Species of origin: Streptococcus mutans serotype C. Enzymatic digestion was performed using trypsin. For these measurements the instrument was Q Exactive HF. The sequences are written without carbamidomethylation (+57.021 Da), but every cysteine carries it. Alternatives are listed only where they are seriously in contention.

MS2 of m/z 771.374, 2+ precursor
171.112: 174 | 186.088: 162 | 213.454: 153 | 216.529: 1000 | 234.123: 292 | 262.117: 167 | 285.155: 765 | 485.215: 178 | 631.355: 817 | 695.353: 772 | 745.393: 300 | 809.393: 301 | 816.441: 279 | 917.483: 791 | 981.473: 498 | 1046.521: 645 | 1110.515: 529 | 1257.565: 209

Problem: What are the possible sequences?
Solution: VANFETANPLYM[Oxidation]R [99%]

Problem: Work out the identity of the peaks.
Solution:
* 631.36 = y5-CH4SO+
* 917.48 = y8-CH4SO+
* 695.35 = y5+
* 285.16 = b3+
* 1046.52 = y9-CH4SO+
* 1110.52 = y9+
* 981.47 = y8+
* 809.39 = y6+
* 745.39 = y6-CH4SO+
* 234.12 = NF-CO internal
* 1257.57 = y10+
* 485.22 = y3+
* 171.11 = b2+
* 262.12 = NF internal
* 186.09 = AN internal

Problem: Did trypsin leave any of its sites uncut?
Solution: The peptide contains none.

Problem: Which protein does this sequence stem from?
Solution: Probable manganese-dependent inorganic pyrophosphatase (ppaC, O68579), residues 101 to 113.

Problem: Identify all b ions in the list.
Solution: b2 and b3.

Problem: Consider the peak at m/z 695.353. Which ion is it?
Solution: The m/z 695.353 peak is y5+, meaning the last 5 residues (PLYMR), charge 1+.